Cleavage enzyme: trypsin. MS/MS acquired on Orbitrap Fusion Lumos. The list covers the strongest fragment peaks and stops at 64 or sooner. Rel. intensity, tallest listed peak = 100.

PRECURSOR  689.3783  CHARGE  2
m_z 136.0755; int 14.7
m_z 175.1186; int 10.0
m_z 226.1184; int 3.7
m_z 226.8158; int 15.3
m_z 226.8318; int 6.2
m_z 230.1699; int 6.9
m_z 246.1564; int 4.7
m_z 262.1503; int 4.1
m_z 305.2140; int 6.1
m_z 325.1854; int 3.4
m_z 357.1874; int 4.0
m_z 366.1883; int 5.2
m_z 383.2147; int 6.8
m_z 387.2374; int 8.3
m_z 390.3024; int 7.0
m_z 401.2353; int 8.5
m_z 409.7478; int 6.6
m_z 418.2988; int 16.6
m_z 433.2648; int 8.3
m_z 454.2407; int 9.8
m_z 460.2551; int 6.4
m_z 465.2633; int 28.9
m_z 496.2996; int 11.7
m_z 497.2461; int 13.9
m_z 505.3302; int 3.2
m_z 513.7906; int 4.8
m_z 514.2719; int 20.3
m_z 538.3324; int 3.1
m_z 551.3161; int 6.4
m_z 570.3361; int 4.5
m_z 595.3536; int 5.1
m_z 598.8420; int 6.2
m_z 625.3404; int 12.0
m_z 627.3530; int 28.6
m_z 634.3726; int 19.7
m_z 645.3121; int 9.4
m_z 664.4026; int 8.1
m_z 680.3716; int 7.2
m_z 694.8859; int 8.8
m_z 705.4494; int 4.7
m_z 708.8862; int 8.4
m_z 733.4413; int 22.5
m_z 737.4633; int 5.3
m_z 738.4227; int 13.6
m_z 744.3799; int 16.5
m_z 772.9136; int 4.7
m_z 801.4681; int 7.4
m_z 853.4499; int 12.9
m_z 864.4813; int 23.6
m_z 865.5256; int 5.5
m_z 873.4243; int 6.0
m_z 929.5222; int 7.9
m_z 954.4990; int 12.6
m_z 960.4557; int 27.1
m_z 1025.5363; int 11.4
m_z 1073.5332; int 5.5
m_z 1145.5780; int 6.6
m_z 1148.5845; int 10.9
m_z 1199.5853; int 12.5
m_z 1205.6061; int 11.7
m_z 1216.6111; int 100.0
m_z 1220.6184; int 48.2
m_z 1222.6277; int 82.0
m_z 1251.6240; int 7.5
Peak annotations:
175.1186  y1 +R
514.2719  y6
645.3121  y7 +M
744.3799  y8 +V
873.4243  y9 +E
960.4557  y10 +S
418.2988  b1 +[+304.2071]-L
505.3302  b2 +S
634.3726  b3 +E
733.4413  b4 +V
864.4813  b5 +M
497.2461  y6-NH3
390.3024  a1
705.4494  a4
680.3716  p-H2O^2
226.1184  internal-PGA
305.2140  whole tag
Ranked matches:
* [+304.2071]-LSEVMPGAGGR (prob. 99%)
Modifications: a TMTpro tag on the N-terminus; Formula: C52[13C]7H101N15[15N]2O18S; Mass error: +1.0 ppm; Matched intensity: 26%; Cleavages seen: 6 of 10; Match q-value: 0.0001; Residues whose order the peaks leave open: P6-G10
Further peaks fit a co-eluting peptide: [+304.2071]-VM[+15.9949]IHQPLGGYQGQATDIEIHAR, 4+, precursor 689.36. Ions: y2 246.1564, y3 383.2147, y4 496.2996, b2 551.3161, y5 625.3404, b3 664.4026, y6 738.4227, y7 853.4499, b5 929.5222, y8 954.4990, y9 1025.5363